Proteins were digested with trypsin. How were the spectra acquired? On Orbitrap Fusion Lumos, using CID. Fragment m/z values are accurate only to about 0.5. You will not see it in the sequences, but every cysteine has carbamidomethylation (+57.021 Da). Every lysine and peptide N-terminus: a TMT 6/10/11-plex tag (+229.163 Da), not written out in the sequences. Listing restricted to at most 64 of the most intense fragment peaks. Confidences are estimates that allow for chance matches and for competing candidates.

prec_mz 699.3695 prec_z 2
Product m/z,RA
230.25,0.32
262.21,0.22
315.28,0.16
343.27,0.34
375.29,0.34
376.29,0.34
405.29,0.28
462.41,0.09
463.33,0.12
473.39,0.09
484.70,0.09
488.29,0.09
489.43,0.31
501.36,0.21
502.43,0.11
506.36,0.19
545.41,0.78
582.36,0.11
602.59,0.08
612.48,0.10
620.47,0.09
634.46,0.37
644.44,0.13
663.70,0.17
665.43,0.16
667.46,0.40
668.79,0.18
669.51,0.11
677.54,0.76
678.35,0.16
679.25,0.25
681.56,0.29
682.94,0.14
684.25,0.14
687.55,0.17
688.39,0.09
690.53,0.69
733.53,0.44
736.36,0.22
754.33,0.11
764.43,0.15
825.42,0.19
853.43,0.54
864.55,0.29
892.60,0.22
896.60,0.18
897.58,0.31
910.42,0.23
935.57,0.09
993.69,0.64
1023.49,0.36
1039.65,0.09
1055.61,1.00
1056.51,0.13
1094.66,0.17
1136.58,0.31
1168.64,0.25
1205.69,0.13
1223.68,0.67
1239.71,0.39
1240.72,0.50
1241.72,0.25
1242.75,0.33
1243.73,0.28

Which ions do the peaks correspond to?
[(405.29, "y3 +TER"), (665.43, "y5 +ME"), (764.43, "y6 +V"), (892.60, "y7 +Q"), (1055.61, "y8 +Y"), (343.27, "b1 +L"), (506.36, "b2 +Y"), (634.46, "b3 +Q"), (733.53, "b4 +V"), (864.55, "b5 +M"), (993.69, "b6 +E"), (1094.66, "b7 +T"), (1223.68, "b8 +E"), (488.29, "b2-H2O"), (1205.69, "b8-H2O"), (315.28, "a1"), (690.53, "precursor-H2O++"), (1056.51, "y8 iso1")]

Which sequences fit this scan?
  LYQVMETER - 0.99

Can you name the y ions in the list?
y3, y5, y6, y7 and y8.

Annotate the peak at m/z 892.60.
m/z 892.60 is due to y7, that is, the last 7 residues (QVMETER), charge 1+.

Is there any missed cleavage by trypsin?
None present.